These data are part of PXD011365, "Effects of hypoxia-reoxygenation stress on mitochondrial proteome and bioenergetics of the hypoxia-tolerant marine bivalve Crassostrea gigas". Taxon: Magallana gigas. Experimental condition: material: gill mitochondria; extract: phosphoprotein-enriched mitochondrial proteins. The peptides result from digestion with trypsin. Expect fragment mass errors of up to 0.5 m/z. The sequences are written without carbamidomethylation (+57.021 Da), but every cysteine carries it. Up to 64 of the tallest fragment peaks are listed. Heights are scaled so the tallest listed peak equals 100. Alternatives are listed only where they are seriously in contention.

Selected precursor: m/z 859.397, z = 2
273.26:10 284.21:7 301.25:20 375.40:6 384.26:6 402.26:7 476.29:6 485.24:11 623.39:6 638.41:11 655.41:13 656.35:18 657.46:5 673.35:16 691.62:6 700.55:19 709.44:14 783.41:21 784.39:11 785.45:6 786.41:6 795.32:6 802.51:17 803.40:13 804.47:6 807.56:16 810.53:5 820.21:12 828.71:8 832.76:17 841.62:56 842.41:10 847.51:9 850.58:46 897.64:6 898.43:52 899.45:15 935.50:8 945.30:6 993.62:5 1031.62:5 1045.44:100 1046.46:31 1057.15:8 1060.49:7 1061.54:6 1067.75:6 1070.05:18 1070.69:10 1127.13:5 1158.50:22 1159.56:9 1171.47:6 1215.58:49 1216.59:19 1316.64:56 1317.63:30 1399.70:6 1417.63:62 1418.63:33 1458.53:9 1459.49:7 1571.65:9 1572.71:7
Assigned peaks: y3 +DIK 375.40, y4 +T 476.29, y5 +F 623.39, y6 +C 783.41, y7 +D 898.43, y8 +F 1045.44, y9 +L 1158.50, y10 +G 1215.58, y11 +T 1316.64, y12 +T 1417.63, y12^2+ 709.44, b2 +NW 301.25, b3 +T 402.26, b6 +TGL 673.35, b8 +FD 935.50, b12 1458.53, b13 +I 1571.65, y12-18 1399.70, y12-18^2+ 700.55, b2-17 284.21, b3-18 384.26, b4-18 485.24, b6-18 655.41, b6-17 656.35, a2 273.26, y13^2+ or b7-18 802.51, precursor-18^2+ 850.58, b6-17 isotope 657.46, y6 isotope 784.39, y7 isotope 899.45, y8 isotope 1046.46, y9 isotope 1159.56, y10 isotope 1216.59, y11 isotope 1317.63, y12 isotope 1418.63, b12 isotope 1459.49, b13 isotope 1572.71
Putative peptide: NWTTGLFDCFTDIK
Confidence in the match: 0.99
Monoisotopic mass: 1716.7818 Da | Share of listed intensity explained: 74% | Backbone bonds with an ion: 12 of 13 | Observed mass: 1716.779 Da | Order not fixed by the main ion series: N1-W2